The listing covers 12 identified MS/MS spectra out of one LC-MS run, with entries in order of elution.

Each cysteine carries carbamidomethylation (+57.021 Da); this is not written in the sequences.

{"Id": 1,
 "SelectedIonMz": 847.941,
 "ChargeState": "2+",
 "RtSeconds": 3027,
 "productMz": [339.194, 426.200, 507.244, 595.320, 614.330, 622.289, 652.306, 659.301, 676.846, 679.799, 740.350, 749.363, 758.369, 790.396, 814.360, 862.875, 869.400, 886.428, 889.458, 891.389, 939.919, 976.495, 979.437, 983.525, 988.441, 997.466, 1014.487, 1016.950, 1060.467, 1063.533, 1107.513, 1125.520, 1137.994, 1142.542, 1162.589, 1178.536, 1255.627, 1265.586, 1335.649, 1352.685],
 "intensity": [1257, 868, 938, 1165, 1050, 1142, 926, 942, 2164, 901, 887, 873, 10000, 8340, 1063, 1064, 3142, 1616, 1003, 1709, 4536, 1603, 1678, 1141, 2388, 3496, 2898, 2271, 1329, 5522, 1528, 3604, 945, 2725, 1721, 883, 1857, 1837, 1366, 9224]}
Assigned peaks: y7 758.369, y8 +Q 886.428, y9 +Q 1014.487, y10 +Q 1142.542, y11 +L 1255.627, y12 +P 1352.685, y12^2 676.846, y8-17 869.400, y9-17 997.466, y10-17 1125.520, y12-17 1335.649, PLQQQ internal 595.320
Peptide: LASAPLQQQPEQGEAK (90%)
Mods: none; Intensity explained: 46%; Backbone bonds with an ion: 6 of 15; Observed mass: 1693.867 Da; Stretches of unproven order: L1-A4, P10-K16
Apparently also in the isolation window: AAGSGSTVSSVPSVSSGEK, charge 2, m/z 847.42; its peaks: y5 507.244, y8 790.396, y10 976.495, y11 1063.533, y12 1162.589

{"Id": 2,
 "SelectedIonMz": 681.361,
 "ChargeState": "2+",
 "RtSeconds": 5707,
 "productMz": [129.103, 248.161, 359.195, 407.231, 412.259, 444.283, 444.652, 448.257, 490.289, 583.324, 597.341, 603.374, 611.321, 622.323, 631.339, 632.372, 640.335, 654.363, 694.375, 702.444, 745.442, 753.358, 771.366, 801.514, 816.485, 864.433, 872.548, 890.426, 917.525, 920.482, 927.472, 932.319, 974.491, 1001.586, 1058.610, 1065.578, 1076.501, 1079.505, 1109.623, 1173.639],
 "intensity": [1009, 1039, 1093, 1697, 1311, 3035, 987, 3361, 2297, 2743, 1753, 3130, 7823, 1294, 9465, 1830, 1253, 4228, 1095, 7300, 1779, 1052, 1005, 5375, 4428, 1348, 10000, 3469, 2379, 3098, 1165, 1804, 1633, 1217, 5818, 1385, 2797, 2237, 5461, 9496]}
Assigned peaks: y2 +TK 248.161, y4 +LE 490.289, y5 +L 603.374, y6 +V 702.444, y7 +V 801.514, y8 +A 872.548, y9 +E 1001.586, y10 +G 1058.610, y11 +D 1173.639, y1-18 129.103, y3-18 359.195, y12-17^2 622.323
Peptide: TSDGEAVVLLETK (99%)
Mods: none; Intensity explained: 39%; Backbone bonds with an ion: 9 of 12; Observed mass: 1360.707 Da; Stretches of unproven order: T1-S2, L10-E11, T12-K13

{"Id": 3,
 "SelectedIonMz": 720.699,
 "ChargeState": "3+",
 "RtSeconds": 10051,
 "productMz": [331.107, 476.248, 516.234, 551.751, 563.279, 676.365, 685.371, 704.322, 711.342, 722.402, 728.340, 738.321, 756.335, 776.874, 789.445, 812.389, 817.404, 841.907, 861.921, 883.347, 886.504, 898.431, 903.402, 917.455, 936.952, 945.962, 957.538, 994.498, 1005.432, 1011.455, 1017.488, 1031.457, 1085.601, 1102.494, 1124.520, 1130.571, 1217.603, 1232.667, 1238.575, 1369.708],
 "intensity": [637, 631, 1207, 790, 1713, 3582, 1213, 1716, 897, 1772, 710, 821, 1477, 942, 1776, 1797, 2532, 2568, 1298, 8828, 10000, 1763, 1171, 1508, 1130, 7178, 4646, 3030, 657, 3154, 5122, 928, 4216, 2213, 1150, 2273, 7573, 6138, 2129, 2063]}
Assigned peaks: y4 476.248, y5 +S 563.279, y6 +L 676.365, y7 +I 789.445, y8 +P 886.504, y9 +A 957.538, y10 +Q 1085.601, y11 +F 1232.667, y12 +H 1369.708, y12^2 685.371, y16^2 917.455, y17^2 +G 945.962, y18^2 +P 994.498, y17-18^2 936.952
Peptide: TAPGSFETHFQAPILSSVDR (99%)
Mods: none; Intensity explained: 47%; Backbone bonds with an ion: 12 of 19; Observed mass: 2159.075 Da; Stretches of unproven order: T1-A2, S5-T8, S17-R20

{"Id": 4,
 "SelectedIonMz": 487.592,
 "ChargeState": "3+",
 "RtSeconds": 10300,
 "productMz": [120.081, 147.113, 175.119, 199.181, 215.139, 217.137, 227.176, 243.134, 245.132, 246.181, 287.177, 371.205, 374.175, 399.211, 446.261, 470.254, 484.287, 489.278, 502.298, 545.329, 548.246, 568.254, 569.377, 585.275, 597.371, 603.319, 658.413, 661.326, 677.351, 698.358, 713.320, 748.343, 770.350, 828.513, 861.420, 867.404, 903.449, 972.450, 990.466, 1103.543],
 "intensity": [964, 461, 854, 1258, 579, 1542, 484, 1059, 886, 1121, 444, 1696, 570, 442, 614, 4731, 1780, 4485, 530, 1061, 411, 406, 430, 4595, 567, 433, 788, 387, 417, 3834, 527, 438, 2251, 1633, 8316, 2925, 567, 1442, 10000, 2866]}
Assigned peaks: y1 +R 175.119, y3 +SH 399.211, y5 +DA 585.275, y6 +L 698.358, y7 +Y 861.420, y8 +E 990.466, y9 +L 1103.543, b2 +LI 227.176, y8-18 972.450, a2 199.181, LE-28 internal 215.139, IM-28 internal 217.137, LE internal 243.134, IM internal 245.132, MLE internal 374.175
Peptide: LIMLEYLDASHR (99%)
Mods: none; Intensity explained: 56%; Backbone bonds with an ion: 8 of 11; Observed mass: 1459.754 Da; Stretches of unproven order: D8-A9, S10-H11

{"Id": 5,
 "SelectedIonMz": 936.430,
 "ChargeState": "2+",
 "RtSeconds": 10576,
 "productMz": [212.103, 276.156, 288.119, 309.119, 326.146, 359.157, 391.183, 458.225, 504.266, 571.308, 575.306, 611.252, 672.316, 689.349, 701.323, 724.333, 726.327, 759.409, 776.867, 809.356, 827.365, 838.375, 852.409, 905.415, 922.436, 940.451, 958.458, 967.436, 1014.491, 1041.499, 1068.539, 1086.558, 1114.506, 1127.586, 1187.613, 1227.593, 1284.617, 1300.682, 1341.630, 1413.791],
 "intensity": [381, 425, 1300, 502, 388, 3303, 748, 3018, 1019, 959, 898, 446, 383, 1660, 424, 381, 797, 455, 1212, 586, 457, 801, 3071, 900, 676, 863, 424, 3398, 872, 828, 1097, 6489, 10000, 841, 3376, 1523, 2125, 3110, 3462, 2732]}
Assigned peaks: y2 +EK 276.156, y3 +D 391.183, y4 +L 504.266, y5 +A 575.306, y6 +N 689.349, y7 +Y 852.409, y8 +D 967.436, y9 +F 1114.506, y10 +I 1227.593, y11 +G 1284.617, y12 +G 1341.630, y14^2 +PN 776.867, b9 905.415, y6-17 672.316, PN internal 212.103, PNGG internal 326.146
Peptide: GFDPNGGIFDYNALDEK (99%)
Mods: none; Intensity explained: 48%; Backbone bonds with an ion: 12 of 16; Observed mass: 1870.845 Da; Stretches of unproven order: G1-D3, P4-N5, E16-K17

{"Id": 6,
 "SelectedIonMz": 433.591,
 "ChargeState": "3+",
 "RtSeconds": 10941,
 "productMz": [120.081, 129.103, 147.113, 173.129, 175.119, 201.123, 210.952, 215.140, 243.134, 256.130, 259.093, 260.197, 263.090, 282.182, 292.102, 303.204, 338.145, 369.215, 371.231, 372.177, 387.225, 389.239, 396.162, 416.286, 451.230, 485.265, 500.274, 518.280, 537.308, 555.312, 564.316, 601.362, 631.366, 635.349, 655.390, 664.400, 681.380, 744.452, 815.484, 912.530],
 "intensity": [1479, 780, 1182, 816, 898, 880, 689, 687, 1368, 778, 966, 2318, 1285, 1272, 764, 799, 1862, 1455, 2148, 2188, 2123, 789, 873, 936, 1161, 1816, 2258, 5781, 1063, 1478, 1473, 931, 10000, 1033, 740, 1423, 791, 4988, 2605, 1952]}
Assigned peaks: y1 +K 147.113, y2 +L 260.197, y3 +E 389.239, y4 +E 518.280, y5 +L 631.366, y6 +L 744.452, y7 +A 815.484, y8 +P 912.530, b2 +VT 201.123, b4 +VS 387.225, b6 +PA 555.312, y1-18 129.103, y3-18 371.231, y4-18 500.274, b3-18 282.182, b4-18 369.215, b6-18 537.308, a2 173.129, LE-28 internal 215.140, LE internal 243.134, SPA internal 256.130, EE internal 259.093, LEE internal 372.177
Peptide: VTVSPALLEELK (99%)
Mods: none; Intensity explained: 72%; Backbone bonds with an ion: 9 of 11; Observed mass: 1297.751 Da; Stretches of unproven order: V1-T2, V3-S4
Apparently also in the isolation window: EHALLAFTLGVK, charge 3, m/z 433.59; its peaks: y3 303.204, b3 338.145, y4 416.286, b4 451.230, b5 564.316, b6 635.349, y6 664.400

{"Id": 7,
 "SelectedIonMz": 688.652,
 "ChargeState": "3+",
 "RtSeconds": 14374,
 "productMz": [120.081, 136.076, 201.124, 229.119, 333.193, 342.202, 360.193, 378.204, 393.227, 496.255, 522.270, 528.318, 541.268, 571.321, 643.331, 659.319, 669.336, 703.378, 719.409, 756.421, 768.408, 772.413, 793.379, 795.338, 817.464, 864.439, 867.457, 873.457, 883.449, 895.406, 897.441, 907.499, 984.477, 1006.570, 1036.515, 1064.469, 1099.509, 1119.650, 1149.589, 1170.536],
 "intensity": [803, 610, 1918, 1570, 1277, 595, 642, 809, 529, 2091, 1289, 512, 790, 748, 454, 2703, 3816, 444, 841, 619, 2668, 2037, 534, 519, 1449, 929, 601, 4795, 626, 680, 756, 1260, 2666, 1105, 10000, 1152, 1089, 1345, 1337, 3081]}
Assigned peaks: y3 +AFR 393.227, y4 +E 522.270, y5 +F 669.336, y6 +V 768.408, y7 +E 897.441, y8 +S 984.477, y9 +D 1099.509, y10 +A 1170.536, b7 795.338, Imm-F 120.081, Imm-Y 136.076
Peptide: YEALCSAVADSEVFEAFR (99%)
Mods: only the fixed ones; Intensity explained: 29%; Backbone bonds with an ion: 9 of 17; Observed mass: 2062.934 Da; Stretches of unproven order: Y1-A7, A16-R18
Apparently also in the isolation window: DLIYTLYYWK, charge 2, m/z 689.36; its peaks: b2 229.119, y2 333.193, b3 342.202, y3 496.255, y4 659.319, y6 873.457, y7 1036.515

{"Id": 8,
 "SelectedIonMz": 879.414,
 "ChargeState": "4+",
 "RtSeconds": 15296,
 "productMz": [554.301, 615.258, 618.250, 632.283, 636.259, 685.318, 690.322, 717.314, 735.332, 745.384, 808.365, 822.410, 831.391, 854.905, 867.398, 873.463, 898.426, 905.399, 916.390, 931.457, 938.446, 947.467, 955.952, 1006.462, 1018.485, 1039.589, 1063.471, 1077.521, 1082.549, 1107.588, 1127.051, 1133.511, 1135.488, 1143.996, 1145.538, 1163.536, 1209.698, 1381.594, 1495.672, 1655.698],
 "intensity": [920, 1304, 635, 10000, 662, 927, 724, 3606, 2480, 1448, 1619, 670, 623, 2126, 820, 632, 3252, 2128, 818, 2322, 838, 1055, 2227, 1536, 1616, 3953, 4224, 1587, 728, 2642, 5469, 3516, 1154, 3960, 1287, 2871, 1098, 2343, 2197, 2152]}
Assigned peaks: y5 632.283, y7 +CI 905.399, y8 +I 1018.485, y9 +D 1133.511, y11^2 +HV 685.318, y14^2 +PLE 854.905, y15^2 +S 898.426, y16^2 +D 955.952, y17^2 +T 1006.462, y19^2 +CD 1143.996, b6 636.259, b7 +V 735.332, b9 +PV 931.457, y5-17 615.258, y19-17^2 1135.488, b6-18 618.250, b7-18 717.314
Peptide: ESAYANVPVIALCDTDSPLEHVDICIPCNNK (90%)
Mods: only the fixed ones; Intensity explained: 52%; Backbone bonds with an ion: 13 of 30; Observed mass: 3513.627 Da; Stretches of unproven order: E1-N6, P8-V9, I10-L12, C13-D14, P18-E20, H21-V22, C25-I26, P27-K31

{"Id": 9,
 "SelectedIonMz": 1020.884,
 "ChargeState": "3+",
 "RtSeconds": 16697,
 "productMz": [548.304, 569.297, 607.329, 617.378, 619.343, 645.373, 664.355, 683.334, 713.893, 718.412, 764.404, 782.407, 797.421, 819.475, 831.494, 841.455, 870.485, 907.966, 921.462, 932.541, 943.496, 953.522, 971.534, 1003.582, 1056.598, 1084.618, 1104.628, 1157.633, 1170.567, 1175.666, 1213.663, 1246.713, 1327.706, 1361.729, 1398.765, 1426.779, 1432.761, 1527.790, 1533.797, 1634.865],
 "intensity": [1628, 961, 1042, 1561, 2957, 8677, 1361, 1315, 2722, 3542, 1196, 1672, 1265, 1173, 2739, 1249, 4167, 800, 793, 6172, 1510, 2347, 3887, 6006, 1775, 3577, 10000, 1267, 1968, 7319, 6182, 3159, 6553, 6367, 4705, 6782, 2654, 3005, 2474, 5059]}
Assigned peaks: y6 548.304, y7 +A 619.343, y8 +V 718.412, y9 +L 831.494, y10 +T 932.541, y11 +A 1003.582, y12 +T 1104.628, y13 +A 1175.666, y14 +A 1246.713, y15 +D 1361.729, y16 +A 1432.761, y18 +TT 1634.865, b5 645.373, b8 +PGA 870.485, b9 +T 971.534, b10 +L 1084.618, b11 +E 1213.663, b11^2 607.329, b12 +N 1327.706, b12^2 664.355, b13 +V 1426.779, b13^2 713.893, b17^2 907.966, b18^2 +A 943.496, b9-18 953.522, b16-18^2 841.455, a5 617.378, PGATLE internal 569.297
Peptide: IRDFLPGATLENVTTADAATATLVASATAAK (99%)
Mods: none; Intensity explained: 83%; Backbone bonds with an ion: 18 of 30; Observed mass: 3059.630 Da; Stretches of unproven order: I1-L5, P6-A8, S26-K31

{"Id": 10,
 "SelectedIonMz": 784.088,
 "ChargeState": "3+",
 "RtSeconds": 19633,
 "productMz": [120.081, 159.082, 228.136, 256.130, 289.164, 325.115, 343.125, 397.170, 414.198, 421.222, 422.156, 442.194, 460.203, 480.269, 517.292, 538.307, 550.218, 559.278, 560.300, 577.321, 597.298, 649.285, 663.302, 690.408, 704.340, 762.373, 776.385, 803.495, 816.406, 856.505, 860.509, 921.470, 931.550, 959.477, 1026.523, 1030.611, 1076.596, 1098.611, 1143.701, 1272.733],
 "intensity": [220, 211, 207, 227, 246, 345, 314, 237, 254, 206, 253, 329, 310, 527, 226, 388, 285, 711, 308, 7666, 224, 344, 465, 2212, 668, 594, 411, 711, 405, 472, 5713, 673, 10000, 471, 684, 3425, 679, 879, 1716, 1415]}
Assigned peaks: y4 480.269, y5 +P 577.321, y5^2 289.164, y6 +L 690.408, y7 +L 803.495, y8 +G 860.509, y9 +A 931.550, y10 +V 1030.611, y11 +L 1143.701, y12 +E 1272.733, b5 460.203, b6 +V 559.278, y5-17 560.300, b4-18 343.125, b5-18 442.194, VQ internal 228.136, YEE internal 422.156, QYEE internal 550.218
Peptide: ADSSVVVQYEELVAGLLPPHAR (99%)
Mods: none; Intensity explained: 80%; Backbone bonds with an ion: 11 of 21; Observed mass: 2349.242 Da; Stretches of unproven order: A1-V5, V7-E10, P19-R22

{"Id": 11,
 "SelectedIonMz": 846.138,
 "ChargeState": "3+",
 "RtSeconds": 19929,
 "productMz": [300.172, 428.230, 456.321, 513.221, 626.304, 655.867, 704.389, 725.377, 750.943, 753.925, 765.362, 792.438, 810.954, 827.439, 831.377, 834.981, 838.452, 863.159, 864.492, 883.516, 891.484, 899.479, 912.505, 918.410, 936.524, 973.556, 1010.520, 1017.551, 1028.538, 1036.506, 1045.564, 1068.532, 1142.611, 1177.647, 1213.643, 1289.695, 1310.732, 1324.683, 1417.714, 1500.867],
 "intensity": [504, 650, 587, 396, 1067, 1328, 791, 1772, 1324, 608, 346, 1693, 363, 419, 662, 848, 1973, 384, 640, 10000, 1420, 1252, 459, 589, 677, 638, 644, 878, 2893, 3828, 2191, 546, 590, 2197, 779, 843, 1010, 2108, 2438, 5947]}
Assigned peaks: y4 456.321, y8 864.492, y11 +ELA 1177.647, y14 +PLI 1500.867, y14^2 750.943, y16^2 +PA 834.981, y17^2 +P 883.516, b2 +LW 300.172, b3 +Q 428.230, b9 1036.506
Peptide: LWQLDDPPAPLIELAAHAEPVIK (90%)
Mods: none; Intensity explained: 46%; Backbone bonds with an ion: 8 of 22; Observed mass: 2535.392 Da; Stretches of unproven order: L1-W2, L4-D6, P8-A9, P10-I12, E13-A15, A16-E19, P20-K23

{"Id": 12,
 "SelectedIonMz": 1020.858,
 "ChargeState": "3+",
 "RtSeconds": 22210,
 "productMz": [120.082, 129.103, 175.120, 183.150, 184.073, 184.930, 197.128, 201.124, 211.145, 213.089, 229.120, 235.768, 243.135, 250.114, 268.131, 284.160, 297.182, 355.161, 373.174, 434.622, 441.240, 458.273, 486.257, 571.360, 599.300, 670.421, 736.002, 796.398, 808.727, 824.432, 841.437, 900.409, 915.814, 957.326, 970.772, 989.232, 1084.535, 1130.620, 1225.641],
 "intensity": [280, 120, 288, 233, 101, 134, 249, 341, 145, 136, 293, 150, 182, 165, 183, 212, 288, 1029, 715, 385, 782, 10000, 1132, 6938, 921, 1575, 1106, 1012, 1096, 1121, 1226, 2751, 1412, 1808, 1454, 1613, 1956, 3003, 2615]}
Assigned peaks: y1 +R 175.120, y4 +PVS 458.273, y5 +L 571.360, y6 +V 670.421, y25^3 915.814, b2 +DL 229.120, b4 +SG 373.174, b5 +L 486.257, y4-17 441.240, y11-64 1225.641, b4-18 355.161, a2 201.124, LP-28 internal 183.150, PV internal 197.128, LP internal 211.145, PD internal 213.089, LE internal 243.135, PVS internal 284.160, Imm-F 120.082
Peptide: DLSGLPDTTLALEGFLQDEM[Oxidation]DLVLPVSR (90%)
Mods: oxidation on M20; Intensity explained: 58%; Backbone bonds with an ion: 8 of 27; Observed mass: 3059.552 Da; Stretches of unproven order: D1-L2, P6-L22, P25-S27

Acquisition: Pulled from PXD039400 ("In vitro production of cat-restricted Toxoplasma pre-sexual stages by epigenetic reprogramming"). The study's record names Homo sapiens and Toxoplasma gondii RH. Recorded for this sample: strain: RH AP2XII-1 mAID / AP2XI-2 mAID; material: infected human foreskin fibroblast cells; genotype: AP2XII-1 and AP2XI-2 conditional double knockdown (auxin-inducible degron); treatment: indole-3-acetic acid (AP2 depletion); time: 48 h; medium: DMEM with 10% fetal bovine serum. Digestion was done with trypsin. Measured on Q Exactive HF.